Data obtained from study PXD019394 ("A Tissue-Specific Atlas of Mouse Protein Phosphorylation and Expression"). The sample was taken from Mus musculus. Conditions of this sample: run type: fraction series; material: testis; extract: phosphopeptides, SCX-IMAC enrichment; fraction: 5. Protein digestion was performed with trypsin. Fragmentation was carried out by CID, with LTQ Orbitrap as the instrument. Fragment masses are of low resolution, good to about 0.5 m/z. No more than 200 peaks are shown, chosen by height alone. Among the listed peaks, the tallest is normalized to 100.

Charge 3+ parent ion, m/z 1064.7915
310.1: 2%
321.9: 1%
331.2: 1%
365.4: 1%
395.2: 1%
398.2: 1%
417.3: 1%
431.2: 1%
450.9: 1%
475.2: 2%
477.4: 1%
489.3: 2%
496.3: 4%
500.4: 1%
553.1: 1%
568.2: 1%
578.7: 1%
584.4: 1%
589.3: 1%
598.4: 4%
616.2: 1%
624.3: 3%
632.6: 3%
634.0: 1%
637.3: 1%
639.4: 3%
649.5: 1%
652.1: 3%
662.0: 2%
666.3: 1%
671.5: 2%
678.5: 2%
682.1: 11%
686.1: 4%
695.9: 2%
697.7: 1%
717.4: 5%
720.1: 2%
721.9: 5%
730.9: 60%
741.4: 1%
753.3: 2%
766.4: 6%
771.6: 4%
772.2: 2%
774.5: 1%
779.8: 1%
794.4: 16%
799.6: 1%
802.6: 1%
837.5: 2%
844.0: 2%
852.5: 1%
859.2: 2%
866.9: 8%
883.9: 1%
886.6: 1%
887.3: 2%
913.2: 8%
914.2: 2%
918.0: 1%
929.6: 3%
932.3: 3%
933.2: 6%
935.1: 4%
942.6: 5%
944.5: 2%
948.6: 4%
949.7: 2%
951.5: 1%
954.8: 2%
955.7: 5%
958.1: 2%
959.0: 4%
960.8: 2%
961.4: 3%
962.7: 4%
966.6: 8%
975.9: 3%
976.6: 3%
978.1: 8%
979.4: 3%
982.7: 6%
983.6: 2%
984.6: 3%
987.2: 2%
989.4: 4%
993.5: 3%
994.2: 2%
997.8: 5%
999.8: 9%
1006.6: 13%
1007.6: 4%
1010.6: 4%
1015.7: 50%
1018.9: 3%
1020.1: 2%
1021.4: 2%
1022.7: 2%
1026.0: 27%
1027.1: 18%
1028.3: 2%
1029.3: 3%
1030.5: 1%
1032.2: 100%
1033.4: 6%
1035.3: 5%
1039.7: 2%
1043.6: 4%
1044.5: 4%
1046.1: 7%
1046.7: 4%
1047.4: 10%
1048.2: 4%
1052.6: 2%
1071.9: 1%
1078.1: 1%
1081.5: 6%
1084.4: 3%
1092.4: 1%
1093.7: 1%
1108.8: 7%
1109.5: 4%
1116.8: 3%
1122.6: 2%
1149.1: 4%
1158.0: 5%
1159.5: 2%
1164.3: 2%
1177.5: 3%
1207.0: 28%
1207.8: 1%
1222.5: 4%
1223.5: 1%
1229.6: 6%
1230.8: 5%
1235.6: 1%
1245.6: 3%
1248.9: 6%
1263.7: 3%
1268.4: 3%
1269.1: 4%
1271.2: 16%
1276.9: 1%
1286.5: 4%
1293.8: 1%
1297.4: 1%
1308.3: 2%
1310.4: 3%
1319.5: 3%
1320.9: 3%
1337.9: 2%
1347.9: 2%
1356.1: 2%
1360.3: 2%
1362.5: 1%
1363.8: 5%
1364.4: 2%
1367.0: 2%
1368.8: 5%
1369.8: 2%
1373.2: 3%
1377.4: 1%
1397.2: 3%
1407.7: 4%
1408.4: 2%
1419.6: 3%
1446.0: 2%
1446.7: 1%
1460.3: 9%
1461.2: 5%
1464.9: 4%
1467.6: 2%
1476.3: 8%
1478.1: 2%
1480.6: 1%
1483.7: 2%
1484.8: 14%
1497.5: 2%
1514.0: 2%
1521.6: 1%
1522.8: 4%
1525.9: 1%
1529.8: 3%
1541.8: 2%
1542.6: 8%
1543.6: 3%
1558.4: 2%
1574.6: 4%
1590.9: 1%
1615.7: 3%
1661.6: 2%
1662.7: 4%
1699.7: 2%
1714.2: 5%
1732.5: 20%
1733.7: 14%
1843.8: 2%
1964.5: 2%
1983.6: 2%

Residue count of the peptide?
Residue count: 29.

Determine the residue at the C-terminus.
R = arginine.

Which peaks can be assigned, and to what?
730.9	y12++
1207.0	y22++
1732.5	b17+
1271.2	y23++
794.4	y6+
682.1	y11++ or y12-H3PO4++
1460.3	y12+
866.9	b17++
1108.8	y20++
1229.6	b12+
1461.2	y12+ 13C
652.1	b6+
1021.4	y9-H3PO4+

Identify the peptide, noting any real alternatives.
[-17.0265]-QSEQPVKPVGPVMDDAAPEDSAS[+79.9663]PVS[+79.9663]QQR 0.85 / [-17.0265]-QSEQPVKPVGPVMDDAAPEDS[+79.9663]ASPVS[+79.9663]QQR 0.05

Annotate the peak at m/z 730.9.
m/z: 730.9 | Ion: y12++ | Description: the last 12 residues (PEDSASPVSQQR), charge 2+

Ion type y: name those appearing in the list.
y6, y12, y20, y22 and y23.

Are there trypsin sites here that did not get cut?
None.

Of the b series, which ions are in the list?
b6, b12 and b17.